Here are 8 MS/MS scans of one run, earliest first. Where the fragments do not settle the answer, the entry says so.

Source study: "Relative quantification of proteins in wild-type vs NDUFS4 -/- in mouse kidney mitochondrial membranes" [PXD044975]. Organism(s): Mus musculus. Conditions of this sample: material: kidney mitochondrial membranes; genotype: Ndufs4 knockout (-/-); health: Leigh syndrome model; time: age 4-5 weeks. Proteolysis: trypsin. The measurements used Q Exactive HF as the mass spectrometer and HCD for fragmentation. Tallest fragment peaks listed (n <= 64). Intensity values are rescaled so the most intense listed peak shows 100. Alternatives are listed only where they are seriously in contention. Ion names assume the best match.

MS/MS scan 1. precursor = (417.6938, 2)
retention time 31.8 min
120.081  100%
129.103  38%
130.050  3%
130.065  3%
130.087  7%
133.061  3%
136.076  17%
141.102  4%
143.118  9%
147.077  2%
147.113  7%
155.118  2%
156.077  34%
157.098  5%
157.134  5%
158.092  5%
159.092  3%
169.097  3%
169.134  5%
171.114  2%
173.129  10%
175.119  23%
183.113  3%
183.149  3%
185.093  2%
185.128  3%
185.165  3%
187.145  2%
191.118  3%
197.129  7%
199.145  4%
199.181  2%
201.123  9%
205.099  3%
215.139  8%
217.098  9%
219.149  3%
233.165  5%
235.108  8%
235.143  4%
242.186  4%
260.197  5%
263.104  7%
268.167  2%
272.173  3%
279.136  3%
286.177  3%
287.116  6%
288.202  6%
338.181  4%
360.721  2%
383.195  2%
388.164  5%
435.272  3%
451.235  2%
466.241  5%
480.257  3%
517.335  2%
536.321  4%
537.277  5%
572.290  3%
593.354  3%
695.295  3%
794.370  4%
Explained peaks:
y1+: 156.08
y2+: 287.12
y3+: 388.16
y5+: 572.29
b2+: 263.10
a2+: 235.11
internal-ALT-H2O: 268.17
internal-ALT: 286.18
Imm-F: 120.08
Rank 1: FDALTMH (0.35)

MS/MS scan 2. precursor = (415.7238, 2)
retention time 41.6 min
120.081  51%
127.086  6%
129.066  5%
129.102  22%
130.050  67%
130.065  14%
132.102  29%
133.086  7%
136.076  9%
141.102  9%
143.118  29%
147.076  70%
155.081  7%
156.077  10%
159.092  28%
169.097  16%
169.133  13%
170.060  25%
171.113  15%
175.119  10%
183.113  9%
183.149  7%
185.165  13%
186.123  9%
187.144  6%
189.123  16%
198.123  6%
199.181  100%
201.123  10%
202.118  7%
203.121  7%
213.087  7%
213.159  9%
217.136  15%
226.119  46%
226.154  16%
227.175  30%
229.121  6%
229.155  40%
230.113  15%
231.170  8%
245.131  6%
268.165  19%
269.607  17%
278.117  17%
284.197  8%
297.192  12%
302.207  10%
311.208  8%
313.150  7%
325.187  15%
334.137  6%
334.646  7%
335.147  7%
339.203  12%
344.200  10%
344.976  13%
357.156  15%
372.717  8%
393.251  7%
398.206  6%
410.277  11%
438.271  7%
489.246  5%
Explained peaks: -
Rank 1: no reliable match

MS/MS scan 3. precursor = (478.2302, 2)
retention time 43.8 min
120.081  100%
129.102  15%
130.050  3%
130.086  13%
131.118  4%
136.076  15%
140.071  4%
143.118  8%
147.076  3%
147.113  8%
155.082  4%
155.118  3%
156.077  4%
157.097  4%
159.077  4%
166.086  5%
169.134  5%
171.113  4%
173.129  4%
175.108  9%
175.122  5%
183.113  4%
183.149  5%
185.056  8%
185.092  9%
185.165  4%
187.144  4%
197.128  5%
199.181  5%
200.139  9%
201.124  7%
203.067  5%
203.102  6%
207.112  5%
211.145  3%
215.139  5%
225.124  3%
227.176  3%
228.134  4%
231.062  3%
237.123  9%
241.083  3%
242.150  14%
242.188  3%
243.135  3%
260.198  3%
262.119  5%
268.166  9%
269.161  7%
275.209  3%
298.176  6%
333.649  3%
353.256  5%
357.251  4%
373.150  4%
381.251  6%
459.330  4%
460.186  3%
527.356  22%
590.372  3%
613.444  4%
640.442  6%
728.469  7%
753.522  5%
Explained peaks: -
Rank 1: no peptide assigned

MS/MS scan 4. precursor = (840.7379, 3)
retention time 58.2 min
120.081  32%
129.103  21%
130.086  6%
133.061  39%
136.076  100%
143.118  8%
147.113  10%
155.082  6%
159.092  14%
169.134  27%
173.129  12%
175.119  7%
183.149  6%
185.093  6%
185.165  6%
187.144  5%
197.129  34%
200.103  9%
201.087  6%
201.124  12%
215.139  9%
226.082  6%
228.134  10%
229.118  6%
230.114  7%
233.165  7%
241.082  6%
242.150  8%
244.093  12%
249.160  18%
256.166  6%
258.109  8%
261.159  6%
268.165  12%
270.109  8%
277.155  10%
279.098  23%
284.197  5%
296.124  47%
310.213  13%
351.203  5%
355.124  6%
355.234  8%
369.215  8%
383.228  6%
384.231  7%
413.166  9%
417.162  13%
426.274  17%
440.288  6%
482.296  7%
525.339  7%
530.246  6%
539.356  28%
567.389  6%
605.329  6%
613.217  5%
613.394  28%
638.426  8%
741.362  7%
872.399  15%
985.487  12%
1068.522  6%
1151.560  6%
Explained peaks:
y1+: 133.06
y2+: 296.12
y5+: 605.33
b2+: 261.16
b6+: 741.36
b7+: 872.40
b8+: 985.49
y2-NH3+: 279.10
b9-H2O+: 1068.52
a2+: 233.17
internal-PVI: 310.21
Imm-F: 120.08
Imm-Y: 136.08
Rank 1: IFHDLDMLTTVQEENEPVIYN (0.90)
Precursor mass error: +1.1 ppm | Intensity explained: 38% | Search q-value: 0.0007 | Termini: one end was not made by the enzyme

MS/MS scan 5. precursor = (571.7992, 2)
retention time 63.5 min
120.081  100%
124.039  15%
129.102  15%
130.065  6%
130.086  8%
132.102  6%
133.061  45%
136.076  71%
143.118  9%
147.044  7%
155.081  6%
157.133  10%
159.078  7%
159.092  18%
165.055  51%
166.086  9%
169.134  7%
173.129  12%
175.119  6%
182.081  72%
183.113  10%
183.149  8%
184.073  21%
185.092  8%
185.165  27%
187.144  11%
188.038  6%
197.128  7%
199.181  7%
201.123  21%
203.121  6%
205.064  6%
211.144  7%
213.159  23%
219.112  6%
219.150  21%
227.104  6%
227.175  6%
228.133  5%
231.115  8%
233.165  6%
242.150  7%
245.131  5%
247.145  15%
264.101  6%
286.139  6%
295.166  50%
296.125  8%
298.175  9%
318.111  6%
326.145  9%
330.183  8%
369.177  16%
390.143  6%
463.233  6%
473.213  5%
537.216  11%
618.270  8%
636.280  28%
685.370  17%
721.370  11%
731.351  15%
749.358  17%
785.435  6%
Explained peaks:
y1+: 182.08
y2+: 295.17
b2+: 205.06
b5+: 390.14
b6+: 537.22
b7+: 636.28
b8+: 749.36
b5-CH4SO+: 326.15
b6-CH4SO+: 473.21
b7-H2O+: 618.27
b8-CH4SO+: 685.37
b8-H2O+: 731.35
a8+: 721.37
Imm-F: 120.08
Imm-Y: 136.08
Rank 1: GM(+15.99)GGAFVLVLY (0.99)
Precursor mass error: -0.3 ppm | Intensity explained: 44% | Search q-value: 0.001 | Termini: one end was not made by the enzyme

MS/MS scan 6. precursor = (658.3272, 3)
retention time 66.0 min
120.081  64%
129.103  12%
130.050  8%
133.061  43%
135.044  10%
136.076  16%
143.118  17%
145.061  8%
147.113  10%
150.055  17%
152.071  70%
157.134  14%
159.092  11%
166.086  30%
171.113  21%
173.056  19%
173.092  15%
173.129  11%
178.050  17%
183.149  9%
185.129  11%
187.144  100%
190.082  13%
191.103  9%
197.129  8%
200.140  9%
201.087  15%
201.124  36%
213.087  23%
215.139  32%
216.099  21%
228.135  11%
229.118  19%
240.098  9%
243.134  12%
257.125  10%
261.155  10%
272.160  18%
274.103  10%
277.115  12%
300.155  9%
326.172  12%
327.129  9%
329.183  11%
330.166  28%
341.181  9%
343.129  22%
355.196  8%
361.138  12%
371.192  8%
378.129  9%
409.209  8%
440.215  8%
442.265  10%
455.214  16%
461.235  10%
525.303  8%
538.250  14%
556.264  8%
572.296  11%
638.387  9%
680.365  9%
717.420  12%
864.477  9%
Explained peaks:
y1+: 133.06
y2+: 190.08
y3+: 277.12
b2+: 215.14
b3+: 330.17
b5+: 572.30
y2-NH3+: 173.06
b2-H2O+: 197.13
a2+: 187.14
internal-PDI: 326.17
internal-LSQ: 329.18
internal-LLSQ: 442.27
internal-DIEP: 455.21
internal-PDIET: 556.26
Rank 1: TIDIEPDIETLLSQQSGN (0.55)

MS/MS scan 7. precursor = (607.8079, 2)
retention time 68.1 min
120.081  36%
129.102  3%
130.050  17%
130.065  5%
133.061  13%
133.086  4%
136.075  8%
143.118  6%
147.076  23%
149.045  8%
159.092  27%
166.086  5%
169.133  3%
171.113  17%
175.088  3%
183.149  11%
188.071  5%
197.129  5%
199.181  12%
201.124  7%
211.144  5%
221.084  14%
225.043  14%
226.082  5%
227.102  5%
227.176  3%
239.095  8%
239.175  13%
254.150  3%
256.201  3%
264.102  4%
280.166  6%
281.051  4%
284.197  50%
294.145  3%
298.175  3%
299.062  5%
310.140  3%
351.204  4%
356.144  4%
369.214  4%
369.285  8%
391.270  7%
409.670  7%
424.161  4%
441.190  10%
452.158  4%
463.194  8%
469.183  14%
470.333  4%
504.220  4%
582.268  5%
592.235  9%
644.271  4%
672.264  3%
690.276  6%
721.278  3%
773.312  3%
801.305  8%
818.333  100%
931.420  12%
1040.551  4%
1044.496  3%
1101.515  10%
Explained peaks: -
Rank 1: none found

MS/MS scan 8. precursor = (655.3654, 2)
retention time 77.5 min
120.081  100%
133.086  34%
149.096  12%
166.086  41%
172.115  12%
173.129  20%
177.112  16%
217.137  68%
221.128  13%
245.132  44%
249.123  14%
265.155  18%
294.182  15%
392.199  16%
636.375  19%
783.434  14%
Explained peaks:
y1+: 166.09
y2+: 265.16
b2+: 245.13
b3+: 392.20
a2+: 217.14
Imm-F: 120.08
Rank 1: MLFPTLLQTVF (0.80)